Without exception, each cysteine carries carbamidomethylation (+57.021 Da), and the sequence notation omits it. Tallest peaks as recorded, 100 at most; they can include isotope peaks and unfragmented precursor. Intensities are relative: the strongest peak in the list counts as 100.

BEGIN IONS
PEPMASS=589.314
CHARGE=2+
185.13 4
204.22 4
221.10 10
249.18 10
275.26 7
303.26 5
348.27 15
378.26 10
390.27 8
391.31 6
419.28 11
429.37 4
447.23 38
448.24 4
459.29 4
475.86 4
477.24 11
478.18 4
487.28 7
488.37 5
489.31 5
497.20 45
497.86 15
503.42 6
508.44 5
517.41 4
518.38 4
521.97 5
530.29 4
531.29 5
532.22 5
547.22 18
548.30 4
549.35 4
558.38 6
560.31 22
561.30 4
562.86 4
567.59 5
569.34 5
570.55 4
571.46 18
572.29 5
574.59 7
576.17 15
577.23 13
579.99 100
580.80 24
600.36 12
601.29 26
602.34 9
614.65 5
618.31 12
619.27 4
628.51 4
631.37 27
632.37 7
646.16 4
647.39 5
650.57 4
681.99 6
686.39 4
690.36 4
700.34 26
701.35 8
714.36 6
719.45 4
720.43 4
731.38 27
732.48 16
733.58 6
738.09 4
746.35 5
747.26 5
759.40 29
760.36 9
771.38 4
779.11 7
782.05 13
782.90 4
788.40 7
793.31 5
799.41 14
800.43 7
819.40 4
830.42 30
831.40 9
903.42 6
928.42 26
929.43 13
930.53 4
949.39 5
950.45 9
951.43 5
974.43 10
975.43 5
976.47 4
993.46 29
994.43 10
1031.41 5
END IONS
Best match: ALYAQALGDAGK (prob. 99%)
Modified residues: none
Elemental formula: C52H84N14O17
Theoretical neutral mass: 1176.6139 Da
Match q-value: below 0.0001
Observed mass: 1176.613 Da
Peaks accounted for: 204.22 y2 | 275.26 y3 | 390.27 y4 | 447.23 y5 | 560.31 y6 | 631.37 y7 | 759.40 y8 | 830.42 y9 | 993.46 y10 | 497.20 y10^2 | 185.13 b2 | 348.27 b3 | 419.28 b4 | 547.22 b5 | 618.31 b6 | 731.38 b7 | 788.40 b8 | 903.42 b9 | 974.43 b10 | 1031.41 b11 | 530.29 b5-NH3 | 600.36 b6-H2O | 601.29 b6-NH3 | 714.36 b7-NH3 | 771.38 b8-NH3 | 579.99 parent-H2O^2 | 448.24 y5 iso1 | 548.30 b5 iso1 | 561.30 y6 iso1 | 602.34 b6-NH3 iso1 | 619.27 b6 iso1 | 632.37 y7 iso1 | 732.48 b7 iso1 | 760.36 y8 iso1 | 831.40 y9 iso1 | 994.43 y10 iso1

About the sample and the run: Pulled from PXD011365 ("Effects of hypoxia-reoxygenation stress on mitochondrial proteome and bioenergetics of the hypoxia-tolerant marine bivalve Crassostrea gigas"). In terms of species, the sample is from Magallana gigas. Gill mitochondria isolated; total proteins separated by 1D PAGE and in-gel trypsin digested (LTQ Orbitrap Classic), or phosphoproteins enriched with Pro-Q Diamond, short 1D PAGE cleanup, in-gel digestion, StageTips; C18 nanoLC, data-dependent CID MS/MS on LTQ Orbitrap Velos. Experimental condition: material: gill mitochondria; extract: phosphoprotein-enriched mitochondrial proteins. The protease here was trypsin. The fragment scans are low resolution (about ±0.5 m/z).